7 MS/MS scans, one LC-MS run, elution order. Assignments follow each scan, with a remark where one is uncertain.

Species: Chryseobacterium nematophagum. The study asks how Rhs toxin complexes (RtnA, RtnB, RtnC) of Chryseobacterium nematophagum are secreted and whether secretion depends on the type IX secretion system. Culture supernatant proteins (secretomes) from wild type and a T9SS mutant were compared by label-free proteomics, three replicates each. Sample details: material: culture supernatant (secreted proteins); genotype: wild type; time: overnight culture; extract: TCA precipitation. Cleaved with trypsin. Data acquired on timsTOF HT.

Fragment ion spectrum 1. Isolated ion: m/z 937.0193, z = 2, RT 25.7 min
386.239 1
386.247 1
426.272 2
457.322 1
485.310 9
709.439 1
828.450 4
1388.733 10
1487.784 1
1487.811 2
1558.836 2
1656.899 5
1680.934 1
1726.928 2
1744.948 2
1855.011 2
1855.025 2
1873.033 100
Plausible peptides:
- SKVAVPSTAHADHLIQAK | 90%
Monoisotopic mass: 1872.0217 Da | Bond coverage: 6 of 17 | Neutral mass: 1872.024 Da
Interpreted peaks: precursor+ = 1873.03; y13+ = 1388.73; b5+ = 485.31; b16++ = 828.45; y15+ = 1558.84; b17+ = 1726.93; internal-LIQA = 426.27; b4+ = 386.24; y6+ = 709.44

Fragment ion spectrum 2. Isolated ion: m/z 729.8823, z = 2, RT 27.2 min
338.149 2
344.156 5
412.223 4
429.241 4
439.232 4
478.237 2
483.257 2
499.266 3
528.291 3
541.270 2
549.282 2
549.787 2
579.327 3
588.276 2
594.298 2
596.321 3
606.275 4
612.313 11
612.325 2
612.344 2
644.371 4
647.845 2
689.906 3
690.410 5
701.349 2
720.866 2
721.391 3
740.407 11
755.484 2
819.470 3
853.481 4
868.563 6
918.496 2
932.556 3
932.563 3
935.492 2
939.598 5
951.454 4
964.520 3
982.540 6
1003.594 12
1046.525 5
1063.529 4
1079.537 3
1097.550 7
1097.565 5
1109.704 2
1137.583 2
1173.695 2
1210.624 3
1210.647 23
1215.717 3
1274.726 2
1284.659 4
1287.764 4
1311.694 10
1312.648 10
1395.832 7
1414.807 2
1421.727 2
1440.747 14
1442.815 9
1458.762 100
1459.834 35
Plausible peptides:
- FTIDEIKAEHQK | 99%
Monoisotopic mass: 1457.7514 Da | Bond coverage: 10 of 11 | Neutral mass: 1457.750 Da
Interpreted peaks: precursor+ = 1458.76; y10+ = 1210.65; y5+ = 612.31; y6+ = 740.41; y11+ = 1311.69; b11+ = 1312.65; y8+ = 982.54; y9+ = 1097.57; b5+ = 606.28; y7+ = 853.48; y3+ = 412.22; a11+ = 1284.66; y9-H2O+ = 1079.54; y8-H2O+ = 964.52; b6-H2O+ = 701.35; b5-H2O+ = 588.28; y9++ M+1 = 549.79; internal-AEH = 338.15; y5-H2O+ = 594.30; precursor-H2O++ = 720.87; b8+ = 918.50; y9++ = 549.28; y11-NH3++ = 647.85; y8-NH3++ = 483.26; y4+ = 541.27

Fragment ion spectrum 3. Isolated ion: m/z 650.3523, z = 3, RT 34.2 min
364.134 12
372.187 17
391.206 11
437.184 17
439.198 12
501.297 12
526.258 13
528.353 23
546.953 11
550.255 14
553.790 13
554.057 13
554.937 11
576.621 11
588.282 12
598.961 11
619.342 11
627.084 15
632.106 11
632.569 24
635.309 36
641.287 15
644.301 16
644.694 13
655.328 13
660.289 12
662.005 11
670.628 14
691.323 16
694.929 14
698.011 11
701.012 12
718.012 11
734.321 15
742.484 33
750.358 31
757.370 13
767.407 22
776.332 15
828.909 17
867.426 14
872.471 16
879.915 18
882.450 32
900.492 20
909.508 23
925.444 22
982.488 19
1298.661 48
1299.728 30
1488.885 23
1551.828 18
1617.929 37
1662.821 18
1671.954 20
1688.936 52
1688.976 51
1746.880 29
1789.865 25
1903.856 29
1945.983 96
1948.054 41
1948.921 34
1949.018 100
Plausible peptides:
- MEAETFKEIQTLGPVKK | 90%
Monoisotopic mass: 1948.0339 Da | Bond coverage: 6 of 16 | Neutral mass: 1948.035 Da
Interpreted peaks: y15+ = 1688.98; y14+ = 1617.93; y7+ = 742.48; y5+ = 528.35; y13+ = 1488.89; y16++ = 909.51

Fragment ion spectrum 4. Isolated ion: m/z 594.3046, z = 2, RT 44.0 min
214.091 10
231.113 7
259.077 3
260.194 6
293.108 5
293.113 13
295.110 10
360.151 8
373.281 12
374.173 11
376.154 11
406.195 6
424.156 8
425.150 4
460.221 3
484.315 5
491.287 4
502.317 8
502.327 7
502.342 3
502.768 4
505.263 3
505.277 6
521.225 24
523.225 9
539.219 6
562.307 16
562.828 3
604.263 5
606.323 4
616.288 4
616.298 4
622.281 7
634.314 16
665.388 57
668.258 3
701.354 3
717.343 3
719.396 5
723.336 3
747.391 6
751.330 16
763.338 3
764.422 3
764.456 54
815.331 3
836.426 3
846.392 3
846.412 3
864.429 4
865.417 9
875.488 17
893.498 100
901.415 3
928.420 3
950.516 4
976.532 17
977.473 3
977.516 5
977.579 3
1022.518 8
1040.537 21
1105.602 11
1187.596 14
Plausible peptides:
- FM[+15.9949]EVYELLK | 99%
Monoisotopic mass: 1186.5944 Da | Bond coverage: 7 of 8 | Neutral mass: 1186.595 Da
Interpreted peaks: y7+ = 893.50; y5+ = 665.39; y6+ = 764.46; internal-EVYE = 521.23; y8+ = 1040.54; y8-CH4SO+ = 976.53; y7-H2O+ = 875.49; b6-CH4SO+ = 751.33; precursor-CH4SO++ = 562.31; internal-YE = 293.11; y3+ = 373.28; internal-M[+15.9949]EV = 376.15; b2+ = 295.11; b4+ = 523.23; b3+ = 424.16; y8-H2O+ = 1022.52; y4+ = 502.33; b2-CH4SO+ = 231.11; internal-M[+15.9949]EVY = 539.22; y2+ = 260.19; y4-H2O+ = 484.32; b6+ = 815.33; b7+ = 928.42; internal-VYEL = 505.26

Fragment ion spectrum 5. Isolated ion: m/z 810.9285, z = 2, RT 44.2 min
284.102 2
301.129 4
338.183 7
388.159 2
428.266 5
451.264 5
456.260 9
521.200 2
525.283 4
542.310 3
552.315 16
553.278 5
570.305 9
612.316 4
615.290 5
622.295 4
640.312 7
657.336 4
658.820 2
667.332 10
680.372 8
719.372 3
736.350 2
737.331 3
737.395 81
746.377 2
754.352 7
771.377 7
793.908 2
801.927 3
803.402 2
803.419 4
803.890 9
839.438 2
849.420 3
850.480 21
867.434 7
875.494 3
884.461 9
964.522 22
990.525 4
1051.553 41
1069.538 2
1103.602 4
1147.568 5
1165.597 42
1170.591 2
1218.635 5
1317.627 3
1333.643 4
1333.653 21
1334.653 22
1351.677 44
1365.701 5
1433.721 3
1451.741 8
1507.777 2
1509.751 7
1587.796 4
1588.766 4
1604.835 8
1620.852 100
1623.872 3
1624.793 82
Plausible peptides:
- IGVWNSNIGQTIYR | 99%
Monoisotopic mass: 1619.8420 Da | Bond coverage: 11 of 13 | Neutral mass: 1619.842 Da
Interpreted peaks: precursor+ = 1620.85; y6+ = 737.40; y11+ = 1351.68; y10+ = 1165.60; y9+ = 1051.55; y8+ = 964.52; y11-NH3+ = 1334.65; y7+ = 850.48; y4+ = 552.32; y11-H2O++ = 667.33; b8+ = 884.46; b5+ = 570.31; b4+ = 456.26; y5+ = 680.37; b7-NH3+ = 754.35; b8-NH3+ = 867.43; b7+ = 771.38; y2+ = 338.18; b6-NH3+ = 640.31; a4+ = 428.27; y3+ = 451.26; b5-NH3+ = 553.28; internal-WN = 301.13; b6+ = 657.34; precursor-H2O++ = 801.93; a5+ = 542.31; y12-NH3+ = 1433.72; y13+ = 1507.78; b10+ = 1069.54; b11+ = 1170.59; internal-WNS = 388.16

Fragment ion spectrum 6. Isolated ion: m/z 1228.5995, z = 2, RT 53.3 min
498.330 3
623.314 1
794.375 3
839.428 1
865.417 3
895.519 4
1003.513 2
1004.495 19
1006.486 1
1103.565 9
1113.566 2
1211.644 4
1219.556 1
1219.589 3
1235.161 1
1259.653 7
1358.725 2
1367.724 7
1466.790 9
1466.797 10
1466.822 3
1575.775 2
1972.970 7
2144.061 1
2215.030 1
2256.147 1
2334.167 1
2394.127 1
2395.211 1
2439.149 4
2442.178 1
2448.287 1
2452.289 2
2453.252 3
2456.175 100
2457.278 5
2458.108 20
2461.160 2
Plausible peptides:
- QLGGSATAGLESSMSTLAGNFDSVR | 60%
Neutral mass: 2455.184 Da
Interpreted peaks: precursor+ = 2456.18; precursor-H2O++ = 1219.59; y8+ = 865.42; y7+ = 794.38; y23+ = 2215.03; b10-NH3+ = 839.43; y5+ = 623.31

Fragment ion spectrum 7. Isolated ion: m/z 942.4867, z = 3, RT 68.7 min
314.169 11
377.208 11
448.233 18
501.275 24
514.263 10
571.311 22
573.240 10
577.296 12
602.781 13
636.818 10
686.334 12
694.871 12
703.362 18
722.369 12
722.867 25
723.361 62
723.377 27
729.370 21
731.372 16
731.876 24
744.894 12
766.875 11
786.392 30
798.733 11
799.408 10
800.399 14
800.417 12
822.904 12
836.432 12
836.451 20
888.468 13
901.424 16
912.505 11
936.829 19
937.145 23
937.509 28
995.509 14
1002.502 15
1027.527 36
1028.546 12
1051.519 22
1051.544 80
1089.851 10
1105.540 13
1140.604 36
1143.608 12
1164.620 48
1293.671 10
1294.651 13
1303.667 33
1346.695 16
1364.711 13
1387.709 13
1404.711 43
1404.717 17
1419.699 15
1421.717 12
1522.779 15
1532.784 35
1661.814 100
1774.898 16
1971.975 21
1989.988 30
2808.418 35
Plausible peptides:
- NYGTHILLDIYTGAEINTLFQAETK | 99%
Monoisotopic mass: 2824.4283 Da | Bond coverage: 17 of 24 | Neutral mass: 2824.438 Da
Interpreted peaks: b15+ = 1661.81; y9+ = 1051.54; y6+ = 723.36; y10+ = 1164.62; y13-NH3+ = 1404.71; b10+ = 1140.60; b9+ = 1027.53; b14+ = 1532.78; b11+ = 1303.67; b18+ = 1989.99; y8+ = 937.51; b13-NH3++ = 722.87; b13++ M+1 = 731.88; b18-H2O+ = 1971.98; y7+ = 836.45; y4+ = 448.23; b12+ = 1404.72; y12-H2O+ = 1346.70; b13++ = 731.37; b16+ = 1774.90; y14+ = 1522.78; b18++ = 995.51; b12-NH3+ = 1387.71; y12+ = 1364.71; b6+ = 686.33; b13-H2O++ = 722.37; b15-NH3++ = 822.90; y13+ = 1421.72; y3+ = 377.21; internal-AEI = 314.17; b8+ = 912.51; b5+ = 573.24; b9++ = 514.26; y11+ = 1293.67; b7+ = 799.41